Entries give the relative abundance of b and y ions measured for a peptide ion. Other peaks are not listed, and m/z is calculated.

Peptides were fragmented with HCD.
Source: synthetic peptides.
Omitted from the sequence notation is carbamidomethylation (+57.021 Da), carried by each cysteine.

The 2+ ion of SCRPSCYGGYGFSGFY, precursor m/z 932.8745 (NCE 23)
182.081 14 y1;
248.070 5 b2;
329.150 42 y2;
386.171 13 y3;
404.171 45 b3;
473.203 31 y4;
501.224 1 b4;
588.256 7 b5;
594.732 4 b10^2;
620.271 9 y5;
623.242 11 b11^2;
677.293 21 y6;
696.777 24 b12^2;
740.293 31 b13^2;
748.286 17 b6;
768.803 53 b14^2;
809.343 1 y14^2;
840.356 9 y7;
842.338 100 b15^2;
889.359 1 y15^2;
897.378 7 y8;
911.350 30 b7;
954.399 13 y9;
968.371 17 b8;
1025.393 17 b9;
1117.463 6 y10;
1188.456 49 b10;
1245.478 22 b11;
1277.493 2 y11;
1392.546 54 b12;
1461.578 17 y13;
1479.578 26 b13;
1536.599 25 b14;
1617.679 3 y14;
1683.668 2 b15

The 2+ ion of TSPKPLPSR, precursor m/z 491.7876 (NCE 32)
175.119 3 y1;
189.087 5 b2;
262.151 1 y2;
285.174 3 y5^2;
286.140 1 b3;
349.221 5 y6^2;
359.204 5 y3;
397.748 22 y7^2;
441.264 8 y8^2;
472.288 2 y4;
511.287 1 b5;
569.341 100 y5;
624.372 1 b6;
697.436 6 y6;
794.488 16 y7;
881.520 1 y8

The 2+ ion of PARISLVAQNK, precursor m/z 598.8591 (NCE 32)
147.113 46 y1;
169.097 5 b2;
261.156 86 y2;
263.161 2 b5^2;
319.703 6 b6^2;
325.198 15 b3;
369.237 18 b7^2;
389.214 13 y3;
404.756 15 b8^2;
438.282 5 b4;
460.251 39 y4;
468.785 16 b9^2;
525.314 8 b5;
525.806 6 b10^2;
550.333 3 y10^2;
559.320 10 y5;
638.398 48 b6;
737.467 100 b7;
759.436 4 y7;
808.504 94 b8;
872.520 7 y8;
936.562 94 b9;
1050.605 36 b10

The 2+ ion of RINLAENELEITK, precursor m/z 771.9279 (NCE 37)
147.113 31 y1;
248.160 60 y2;
270.192 2 b2;
349.203 2 b6^2;
361.245 15 y3;
384.235 5 b3;
406.225 5 b7^2;
470.746 27 b8^2;
490.287 6 y4;
497.319 10 b4;
527.288 1 b9^2;
568.357 20 b5;
591.809 1 b10^2;
603.371 4 y5;
697.399 34 b6;
811.442 28 b7;
940.485 90 b8;
975.499 1 y8;
1046.536 1 y9;
1053.569 24 b9;
1159.620 1 y10;
1182.611 100 b10;
1295.695 9 b11;
1396.743 3 b12

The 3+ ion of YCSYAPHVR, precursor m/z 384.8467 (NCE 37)
175.119 38 y1;
206.127 17 y3^2;
254.653 32 y4^2;
274.187 22 y2;
290.172 5 y5^2;
324.101 3 b2;
411.133 10 b3;
411.246 33 y3;
508.299 100 y4;
579.336 44 y5;
742.399 20 y6;
829.432 10 y7

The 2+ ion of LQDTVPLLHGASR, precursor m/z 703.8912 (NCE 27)
242.150 10 b2;
357.177 7 b3;
390.210 6 y4;
425.748 8 y8^2;
458.225 9 b4;
525.806 1 y10^2;
527.268 10 y5;
557.293 8 b5;
583.320 5 y11^2;
640.353 3 y6;
647.349 5 y12^2;
753.437 2 y7;
850.489 100 y8;
949.558 5 y9;
1017.573 2 b9;
1050.605 4 y10;
1165.632 18 y11;
1232.663 2 b12

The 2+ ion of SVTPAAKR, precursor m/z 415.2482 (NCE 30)
175.119 18 y1;
187.108 52 b2;
223.148 2 y4^2;
271.674 56 y5^2;
288.155 11 b3;
303.214 2 y2;
322.198 35 y6^2;
371.732 1 y7^2;
374.251 8 y3;
385.208 1 b4;
445.288 17 y4;
542.341 100 y5;
643.389 50 y6

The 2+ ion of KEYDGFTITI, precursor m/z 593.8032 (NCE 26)
132.102 30 y1;
233.150 100 y2;
258.145 1 b2;
346.234 2 y3;
370.666 1 b6^2;
421.190 6 b7^2;
477.732 2 b8^2;
528.256 28 b9^2;
536.235 7 b4;
594.350 12 y5;
740.325 20 b6;
841.373 45 b7;
954.457 98 b8;
1055.504 31 b9

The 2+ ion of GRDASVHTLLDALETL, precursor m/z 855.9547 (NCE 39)
132.102 10 y1;
214.130 2 b2;
233.150 12 y2;
329.157 7 b3;
400.194 1 b4;
412.704 100 b8^2;
469.246 32 b9^2;
487.226 7 b5;
525.788 17 b10^2;
583.302 100 b11^2;
586.294 39 b6;
618.820 23 b12^2;
675.362 2 b13^2;
723.353 19 b7;
824.401 6 b8;
937.485 5 b9;
1050.569 3 b10;
1165.596 18 b11;
1236.633 3 b12;
1478.760 1 b14